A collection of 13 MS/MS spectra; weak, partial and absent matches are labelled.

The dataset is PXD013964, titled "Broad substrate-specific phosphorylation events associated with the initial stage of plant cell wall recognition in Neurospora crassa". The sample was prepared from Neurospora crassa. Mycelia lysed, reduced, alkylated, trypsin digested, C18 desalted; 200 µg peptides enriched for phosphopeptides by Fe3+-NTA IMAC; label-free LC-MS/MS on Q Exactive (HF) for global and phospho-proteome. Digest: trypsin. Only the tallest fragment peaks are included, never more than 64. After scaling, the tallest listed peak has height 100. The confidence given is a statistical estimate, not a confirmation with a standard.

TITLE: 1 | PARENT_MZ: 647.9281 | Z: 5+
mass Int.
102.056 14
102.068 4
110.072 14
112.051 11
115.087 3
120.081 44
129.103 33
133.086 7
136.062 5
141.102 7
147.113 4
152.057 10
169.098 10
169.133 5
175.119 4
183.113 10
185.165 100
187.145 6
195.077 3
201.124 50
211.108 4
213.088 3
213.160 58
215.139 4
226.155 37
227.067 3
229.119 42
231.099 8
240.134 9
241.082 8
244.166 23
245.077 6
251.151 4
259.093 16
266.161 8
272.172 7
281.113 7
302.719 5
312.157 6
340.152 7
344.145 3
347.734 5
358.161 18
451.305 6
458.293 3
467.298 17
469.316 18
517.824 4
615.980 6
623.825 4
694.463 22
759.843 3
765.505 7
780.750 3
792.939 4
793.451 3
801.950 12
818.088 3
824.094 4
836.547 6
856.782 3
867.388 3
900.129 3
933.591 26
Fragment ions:
m/z 147.113: y_1 +K
m/z 244.166: y_2 +P
m/z 469.316: y_4 +PK
m/z 694.463: y_6 +PK
m/z 347.734: y_6^2
m/z 765.505: y_7 +A
m/z 836.547: y_8 +A
m/z 933.591: y_9 +P
m/z 467.298: y_9^2
m/z 517.824: y_10^2 +T
m/z 213.160: b_2 +VL
m/z 129.103: y_1-18
m/z 226.155: y_2-18
m/z 451.305: y_4-18
m/z 801.950: y_16-98^2
m/z 185.165: a_2
m/z 240.134: int. PAA
m/z 340.152: int. VEE-18
m/z 344.145: int. VED
m/z 358.161: int. VEE
m/z 102.056: E immonium
m/z 110.072: H immonium
Best candidate: VLVEEVEDEDLHKPVS[Phospho]SSETPAAPKPKPK
Chance of being right: 30%
Could also be: VLVEEVEDEDLHKPVSS[Phospho]SETPAAPKPKPK (prob. 25%); VLVEEVEDEDLHKPVSSS[Phospho]ETPAAPKPKPK (prob. 25%); VLVEEVEDEDLHKPVSSSET[Phospho]PAAPKPKPK (prob. 5%)
Positional isomers that this scan does not fully resolve.

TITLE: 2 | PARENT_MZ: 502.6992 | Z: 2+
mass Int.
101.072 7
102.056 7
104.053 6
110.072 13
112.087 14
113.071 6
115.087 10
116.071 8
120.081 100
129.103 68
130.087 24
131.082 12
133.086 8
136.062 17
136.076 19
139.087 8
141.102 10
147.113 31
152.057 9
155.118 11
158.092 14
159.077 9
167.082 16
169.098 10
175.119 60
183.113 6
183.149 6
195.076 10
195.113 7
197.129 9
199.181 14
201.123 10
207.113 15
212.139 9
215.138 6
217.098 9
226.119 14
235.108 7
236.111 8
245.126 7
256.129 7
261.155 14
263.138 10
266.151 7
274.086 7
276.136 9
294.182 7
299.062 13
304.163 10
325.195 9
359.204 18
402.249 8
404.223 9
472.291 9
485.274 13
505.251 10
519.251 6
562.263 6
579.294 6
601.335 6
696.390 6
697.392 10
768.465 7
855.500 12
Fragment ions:
m/z 147.113: y_1 +K
m/z 294.182: y_2 +F
m/z 129.103: y_1-18
m/z 130.087: y_1-17
m/z 256.129: y_4-17^2
m/z 212.139: b_2-98
m/z 120.081: F immonium
Best candidate: KT[Phospho]S[Phospho]SFFK
Chance of being right: 60%
Could also be: KT[Phospho]SS[Phospho]FFK (prob. 25%); KTS[Phospho]S[Phospho]FFK (prob. 10%)
Positional isomers that this scan does not fully resolve.

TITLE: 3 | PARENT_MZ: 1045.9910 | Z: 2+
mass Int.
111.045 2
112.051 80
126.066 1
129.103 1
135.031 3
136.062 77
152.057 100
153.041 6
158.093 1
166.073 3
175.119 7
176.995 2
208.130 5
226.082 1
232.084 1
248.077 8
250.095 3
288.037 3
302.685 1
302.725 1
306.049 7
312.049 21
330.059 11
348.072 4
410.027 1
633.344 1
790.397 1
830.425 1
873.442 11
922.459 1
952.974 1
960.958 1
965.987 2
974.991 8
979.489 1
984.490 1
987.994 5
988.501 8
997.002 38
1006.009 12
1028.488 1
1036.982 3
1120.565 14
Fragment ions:
m/z 175.119: y_1 +R
m/z 633.344: y_7
m/z 922.459: y_10 +TTS
m/z 1120.565: y_12 +PT
m/z 790.397: b_8
m/z 158.093: y_1-17
m/z 873.442: b_9-98
m/z 997.002: precursor-98^2
m/z 1036.982: precursor-18^2
Best candidate: TSTTGVSRT[Phospho]PTTTSSAASAAR
Chance of being right: 75%

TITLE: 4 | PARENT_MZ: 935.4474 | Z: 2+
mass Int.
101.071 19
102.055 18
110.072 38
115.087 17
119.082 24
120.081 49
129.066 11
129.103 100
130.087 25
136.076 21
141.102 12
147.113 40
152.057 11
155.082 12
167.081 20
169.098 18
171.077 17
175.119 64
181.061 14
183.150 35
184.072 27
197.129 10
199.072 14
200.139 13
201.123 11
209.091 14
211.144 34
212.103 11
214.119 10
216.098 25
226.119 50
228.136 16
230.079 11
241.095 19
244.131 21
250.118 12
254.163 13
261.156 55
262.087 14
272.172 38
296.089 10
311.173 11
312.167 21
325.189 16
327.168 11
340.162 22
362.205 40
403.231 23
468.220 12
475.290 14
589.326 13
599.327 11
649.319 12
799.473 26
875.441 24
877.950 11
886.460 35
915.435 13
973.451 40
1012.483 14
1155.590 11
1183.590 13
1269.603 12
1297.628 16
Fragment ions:
m/z 147.113: y_1 +K
m/z 261.156: y_2 +N
m/z 362.205: y_3 +T
m/z 475.290: y_4 +L
m/z 589.326: y_5 +N
m/z 799.473: y_7 +PL
m/z 129.103: y_1-18
m/z 130.087: y_1-17
m/z 244.131: y_2-17
m/z 184.072: b_3-98
m/z 241.095: b_4-98
m/z 340.162: b_5-98
m/z 468.220: b_6-98
m/z 973.451: b_10-98
m/z 1183.590: b_12-98
m/z 1297.628: b_13-98
m/z 649.319: b_13-98^2
m/z 886.460: precursor-98^2
m/z 214.119: int. GGV
m/z 325.189: int. PLN
m/z 101.071: Q immonium
m/z 120.081: F immonium
Best candidate: S[Phospho]GGGVQFSRDPLNLTNK
Chance of being right: 65%
Could also be: SGGGVQFS[Phospho]RDPLNLTNK (prob. 30%)
Positional isomers that this scan does not fully resolve.

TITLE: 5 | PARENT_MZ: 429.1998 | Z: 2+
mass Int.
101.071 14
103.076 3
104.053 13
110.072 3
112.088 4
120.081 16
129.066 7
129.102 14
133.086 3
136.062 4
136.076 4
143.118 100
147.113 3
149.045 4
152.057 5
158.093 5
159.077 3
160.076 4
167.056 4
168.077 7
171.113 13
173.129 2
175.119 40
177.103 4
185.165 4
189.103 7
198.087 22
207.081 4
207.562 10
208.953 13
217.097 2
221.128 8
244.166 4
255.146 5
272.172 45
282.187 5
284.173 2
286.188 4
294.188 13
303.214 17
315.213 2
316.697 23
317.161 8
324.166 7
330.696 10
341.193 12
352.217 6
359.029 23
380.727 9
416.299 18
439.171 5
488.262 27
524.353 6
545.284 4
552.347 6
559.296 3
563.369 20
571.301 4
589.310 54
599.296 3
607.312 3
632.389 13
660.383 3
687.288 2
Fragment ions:
m/z 175.119: y_1 +R
m/z 272.172: y_2 +P
m/z 439.171: y_3 +S[Phospho]
m/z 687.288: y_5 +TF
m/z 171.113: b_2 +GI
m/z 158.093: y_1-17
m/z 255.146: y_2-17
m/z 341.193: y_3-98
m/z 488.262: y_4-98
m/z 589.310: y_5-98
m/z 143.118: a_2
m/z 244.166: a_3
m/z 112.088: R-17 immonium
m/z 120.081: F immonium
Best candidate: GITFS[Phospho]PR
Chance of being right: 99%
Mods: phosphorylation on S5
Monoisotopic mass: 856.3844 Da
Matched intensity: 46%
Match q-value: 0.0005

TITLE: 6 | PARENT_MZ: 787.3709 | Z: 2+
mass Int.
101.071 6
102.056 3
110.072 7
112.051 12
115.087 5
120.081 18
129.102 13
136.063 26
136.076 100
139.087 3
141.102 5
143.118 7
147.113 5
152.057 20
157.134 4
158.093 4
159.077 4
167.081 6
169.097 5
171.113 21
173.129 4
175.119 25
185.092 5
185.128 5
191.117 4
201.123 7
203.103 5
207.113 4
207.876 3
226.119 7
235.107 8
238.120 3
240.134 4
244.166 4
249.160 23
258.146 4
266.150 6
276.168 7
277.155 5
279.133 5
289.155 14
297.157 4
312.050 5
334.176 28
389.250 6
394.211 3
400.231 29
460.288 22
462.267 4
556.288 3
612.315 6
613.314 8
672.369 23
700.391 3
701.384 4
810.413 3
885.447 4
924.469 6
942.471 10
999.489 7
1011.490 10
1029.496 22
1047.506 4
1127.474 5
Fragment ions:
m/z 175.119: y_1 +R
m/z 276.168: y_2 +T
m/z 389.250: y_3 +L
m/z 460.288: y_4 +A
m/z 672.369: y_6 +PD
m/z 1127.474: y_11
m/z 171.113: b_2 +VA
m/z 334.176: b_3 +Y
m/z 158.093: y_1-17
m/z 885.447: y_9-98
m/z 942.471: y_10-98
m/z 1029.496: y_11-98
m/z 143.118: a_2
m/z 157.134: int. AL-28
m/z 173.129: int. IS-28
m/z 185.128: int. AL
m/z 201.123: int. IS
m/z 207.113: int. AY-28
m/z 235.107: int. AY
m/z 240.134: int. ISG-18
m/z 249.160: int. YI-28
m/z 258.146: int. ISG
m/z 277.155: int. YI
m/z 136.076: Y immonium
Best candidate: VAYISGGSS[Phospho]PDALTR
Chance of being right: 70%
Could also be: VAYISGGS[Phospho]SPDALTR (prob. 20%)
Positional isomers that this scan does not fully resolve.

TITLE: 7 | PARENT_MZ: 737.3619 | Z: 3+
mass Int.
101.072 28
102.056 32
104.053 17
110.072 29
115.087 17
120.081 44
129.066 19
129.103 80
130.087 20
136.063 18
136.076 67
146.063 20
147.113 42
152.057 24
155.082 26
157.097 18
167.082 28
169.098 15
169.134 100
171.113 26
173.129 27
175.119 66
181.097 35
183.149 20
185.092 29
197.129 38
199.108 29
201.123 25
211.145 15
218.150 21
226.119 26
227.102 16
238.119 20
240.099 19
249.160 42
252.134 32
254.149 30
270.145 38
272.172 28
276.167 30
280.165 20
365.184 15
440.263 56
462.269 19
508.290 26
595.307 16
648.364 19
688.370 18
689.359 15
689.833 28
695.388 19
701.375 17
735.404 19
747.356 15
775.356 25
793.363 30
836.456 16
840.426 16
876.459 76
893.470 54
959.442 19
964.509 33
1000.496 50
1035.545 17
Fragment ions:
m/z 175.119: y_1 +R
m/z 462.269: y_4 +SLS
m/z 648.364: y_6 +SV
m/z 735.404: y_7 +S
m/z 836.456: y_8 +T
m/z 893.470: y_9 +G
m/z 964.509: y_10 +A
m/z 1035.545: y_11 +A
m/z 793.363: b_7
m/z 440.263: b_4-98
m/z 695.388: b_7-98
m/z 775.356: b_7-18
m/z 959.442: b_9-18
m/z 689.359: b_15-98^2
m/z 252.134: int. PTA-18
m/z 270.145: int. PTA
Best candidate: RTS[Phospho]LPSAPSPTAAGTSSVSLSR
Chance of being right: 65%
Could also be: RT[Phospho]SLPSAPSPTAAGTSSVSLSR (prob. 25%)
Positional isomers that this scan does not fully resolve.

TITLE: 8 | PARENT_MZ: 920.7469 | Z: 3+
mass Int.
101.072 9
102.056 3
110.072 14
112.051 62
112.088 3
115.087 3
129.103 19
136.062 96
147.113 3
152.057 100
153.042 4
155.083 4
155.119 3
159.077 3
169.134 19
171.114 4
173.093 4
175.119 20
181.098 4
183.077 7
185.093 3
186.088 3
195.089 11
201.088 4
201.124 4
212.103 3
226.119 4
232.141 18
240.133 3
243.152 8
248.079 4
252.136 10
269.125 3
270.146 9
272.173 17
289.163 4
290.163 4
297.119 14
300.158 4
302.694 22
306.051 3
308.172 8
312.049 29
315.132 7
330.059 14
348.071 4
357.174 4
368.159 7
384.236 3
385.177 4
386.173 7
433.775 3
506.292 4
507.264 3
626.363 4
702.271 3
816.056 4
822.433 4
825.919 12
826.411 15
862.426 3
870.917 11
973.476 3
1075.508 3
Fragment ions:
m/z 175.119: y_1 +R
m/z 232.141: y_2 +G
m/z 825.919: y_16^2
m/z 315.132: b_3 +EGQ
m/z 386.173: b_4 +A
m/z 297.119: b_3-18
m/z 368.159: b_4-18
m/z 102.056: a_1
m/z 159.077: a_2
m/z 101.072: Q immonium
m/z 112.088: R-17 immonium
Best candidate: EGQAQGEGATT[Phospho]PNEGGLAPPRESVDGR
Chance of being right: 45%
Could also be: EGQAQGEGAT[Phospho]TPNEGGLAPPRESVDGR (prob. 15%)
Positional isomers that this scan does not fully resolve.

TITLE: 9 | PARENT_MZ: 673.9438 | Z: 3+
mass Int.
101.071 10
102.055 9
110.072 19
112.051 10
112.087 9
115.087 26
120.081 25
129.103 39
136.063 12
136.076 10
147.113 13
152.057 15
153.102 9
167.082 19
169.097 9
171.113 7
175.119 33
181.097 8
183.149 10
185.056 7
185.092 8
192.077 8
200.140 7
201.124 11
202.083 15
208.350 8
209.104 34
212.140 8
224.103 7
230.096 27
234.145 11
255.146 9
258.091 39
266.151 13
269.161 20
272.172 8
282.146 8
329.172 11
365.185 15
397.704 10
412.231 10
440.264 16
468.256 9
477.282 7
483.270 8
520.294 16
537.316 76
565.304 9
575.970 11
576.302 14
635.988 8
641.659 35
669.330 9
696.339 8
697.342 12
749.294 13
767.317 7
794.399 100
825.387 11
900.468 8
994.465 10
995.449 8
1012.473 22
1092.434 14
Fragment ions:
m/z 147.113: y_1 +K
m/z 234.145: y_2 +S
m/z 365.185: y_3 +M
m/z 565.304: y_5 +SI
m/z 696.339: y_6 +M
m/z 825.387: y_7 +E
m/z 202.083: b_2 +SN
m/z 129.103: y_1-18
m/z 185.056: b_2-17
m/z 102.055: E immonium
Best candidate: SNT[Phospho]PPSPGS[Phospho]PLEMSIMSK
Chance of being right: 35%
Could also be: SNT[Phospho]PPS[Phospho]PGSPLEMSIMSK (prob. 25%); SNTPPS[Phospho]PGS[Phospho]PLEMSIMSK (prob. 25%)
Positional isomers that this scan does not fully resolve.

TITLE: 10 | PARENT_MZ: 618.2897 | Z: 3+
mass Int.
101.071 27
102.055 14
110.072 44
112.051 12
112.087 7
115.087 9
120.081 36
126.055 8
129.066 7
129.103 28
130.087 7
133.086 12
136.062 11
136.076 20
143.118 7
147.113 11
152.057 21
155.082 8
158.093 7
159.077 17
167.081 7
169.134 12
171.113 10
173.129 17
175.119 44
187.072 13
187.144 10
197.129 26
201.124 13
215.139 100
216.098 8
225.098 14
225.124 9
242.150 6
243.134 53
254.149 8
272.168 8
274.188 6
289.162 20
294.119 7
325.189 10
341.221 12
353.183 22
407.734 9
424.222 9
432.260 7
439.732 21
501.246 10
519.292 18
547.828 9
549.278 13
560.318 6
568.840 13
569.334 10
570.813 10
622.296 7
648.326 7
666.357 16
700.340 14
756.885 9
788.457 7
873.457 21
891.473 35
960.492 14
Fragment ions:
m/z 175.119: y_1 +R
m/z 274.188: y_2 +V
m/z 432.260: y_4 +AS
m/z 519.292: y_5 +S
m/z 666.357: y_6 +F
m/z 891.473: y_9 +PGA
m/z 243.134: b_2 +IE
m/z 158.093: y_1-17
m/z 873.457: y_9-18
m/z 960.492: y_10-98
m/z 549.278: y_11-98^2
m/z 700.340: y_14-98^2
m/z 756.885: y_15-98^2
m/z 225.124: b_2-18
m/z 215.139: a_2
m/z 129.066: int. GA
m/z 155.082: int. PG
m/z 159.077: int. SA
m/z 173.129: int. LS-28
m/z 201.124: int. LS
m/z 216.098: int. SQ
m/z 225.098: int. SH
m/z 101.071: Q immonium
m/z 102.055: E immonium
m/z 110.072: H immonium
m/z 112.087: R-17 immonium
m/z 120.081: F immonium
Best candidate: IELSQSHS[Phospho]PGAFSASVR
Chance of being right: 99%
Mods: phosphorylation on S8
Monoisotopic mass: 1851.8516 Da
Matched intensity: 57%

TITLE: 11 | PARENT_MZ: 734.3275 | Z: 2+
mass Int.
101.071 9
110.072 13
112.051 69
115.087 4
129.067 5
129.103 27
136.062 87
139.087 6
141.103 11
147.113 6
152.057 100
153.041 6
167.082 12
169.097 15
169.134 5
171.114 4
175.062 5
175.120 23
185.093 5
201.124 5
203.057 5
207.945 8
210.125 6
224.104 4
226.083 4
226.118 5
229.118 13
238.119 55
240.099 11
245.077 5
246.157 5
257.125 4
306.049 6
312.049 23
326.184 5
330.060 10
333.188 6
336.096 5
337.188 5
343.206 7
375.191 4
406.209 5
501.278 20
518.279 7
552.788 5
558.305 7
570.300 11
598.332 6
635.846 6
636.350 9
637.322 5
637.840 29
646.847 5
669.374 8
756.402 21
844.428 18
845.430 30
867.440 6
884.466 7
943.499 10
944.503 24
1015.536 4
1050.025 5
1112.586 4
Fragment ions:
m/z 175.120: y_1 +R
m/z 246.157: y_2 +A
m/z 333.188: y_3 +S
m/z 501.278: y_5 +PA
m/z 229.118: b_2 +LD
m/z 570.300: y_6-98
m/z 669.374: y_7-98
m/z 756.402: y_8-98
m/z 884.466: y_9-98
m/z 201.124: a_2
m/z 101.071: Q immonium
Best candidate: LDEQQSVS[Phospho]PASAR
Chance of being right: 90%
Mods: phosphorylation on S8
Monoisotopic mass: 1466.6403 Da
Matched intensity: 15%

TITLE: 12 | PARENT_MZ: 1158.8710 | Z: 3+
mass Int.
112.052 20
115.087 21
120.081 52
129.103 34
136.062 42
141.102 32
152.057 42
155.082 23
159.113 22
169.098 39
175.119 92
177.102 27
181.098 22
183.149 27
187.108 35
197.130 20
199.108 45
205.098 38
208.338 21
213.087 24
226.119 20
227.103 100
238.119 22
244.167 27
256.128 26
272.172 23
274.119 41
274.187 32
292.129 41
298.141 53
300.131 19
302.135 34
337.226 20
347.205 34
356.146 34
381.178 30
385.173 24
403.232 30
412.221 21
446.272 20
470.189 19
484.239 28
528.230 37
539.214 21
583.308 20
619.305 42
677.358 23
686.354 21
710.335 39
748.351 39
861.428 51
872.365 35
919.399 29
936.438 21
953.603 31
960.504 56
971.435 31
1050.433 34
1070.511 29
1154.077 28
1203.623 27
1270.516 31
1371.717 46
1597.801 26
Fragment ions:
m/z 175.119: y_1 +R
m/z 274.187: y_2 +V
m/z 403.232: y_3 +E
m/z 619.305: y_5 +TD
m/z 748.351: y_6 +E
m/z 861.428: y_7 +L
m/z 960.504: y_8 +V
m/z 1203.623: y_11 +SGV
m/z 1371.717: y_13 +PA
m/z 686.354: y_13^2
m/z 1597.801: y_15 +PE
m/z 872.365: b_9
m/z 971.435: b_10 +V
m/z 1070.511: b_11 +V
m/z 677.358: y_13-18^2
m/z 1154.077: y_22-98^2
m/z 539.214: b_6-18
m/z 238.119: int. SPA-18
m/z 256.128: int. SPA
m/z 298.141: int. PEA
m/z 302.135: int. EAT
m/z 385.173: int. PASE
m/z 412.221: int. PASGV
m/z 484.239: int. PASEV
m/z 528.230: int. PEATE
m/z 583.308: int. PASEVV
Best candidate: EGDSPASEVVVPEATEVT[Phospho]PEPASGVVLETDEVR
Chance of being right: 75%
Could also be: EGDSPASEVVVPEAT[Phospho]EVTPEPASGVVLETDEVR (prob. 10%)
Positional isomers that this scan does not fully resolve.

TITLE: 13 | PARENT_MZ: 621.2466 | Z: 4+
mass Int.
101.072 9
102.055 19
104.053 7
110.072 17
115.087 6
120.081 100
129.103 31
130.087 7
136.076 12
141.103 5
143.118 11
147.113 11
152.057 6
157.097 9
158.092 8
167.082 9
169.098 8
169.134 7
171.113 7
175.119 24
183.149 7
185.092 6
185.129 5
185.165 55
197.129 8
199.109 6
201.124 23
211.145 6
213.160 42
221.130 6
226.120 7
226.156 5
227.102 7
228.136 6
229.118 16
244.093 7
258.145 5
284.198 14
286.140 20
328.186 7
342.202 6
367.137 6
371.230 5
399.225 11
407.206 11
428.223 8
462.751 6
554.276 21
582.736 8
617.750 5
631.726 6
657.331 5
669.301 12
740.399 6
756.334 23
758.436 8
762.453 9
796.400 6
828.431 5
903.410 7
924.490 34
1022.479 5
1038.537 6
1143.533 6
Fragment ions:
m/z 175.119: y_1 +R
m/z 407.206: y_3 +TM
m/z 554.276: y_4 +F
m/z 669.301: y_5 +D
m/z 756.334: y_6 +S
m/z 903.410: y_7 +F
m/z 367.137: b_3 +DNH
m/z 631.726: b_11^2
m/z 158.092: y_1-17
m/z 582.736: b_11-98^2
m/z 102.055: E immonium
m/z 104.053: M immonium
m/z 110.072: H immonium
m/z 120.081: F immonium
Best candidate: DNHAARGS[Phospho]EEDSETFSDFTMR
Chance of being right: 85%
Mods: phosphorylation on S8
Monoisotopic mass: 2480.9540 Da
Matched intensity: 34%
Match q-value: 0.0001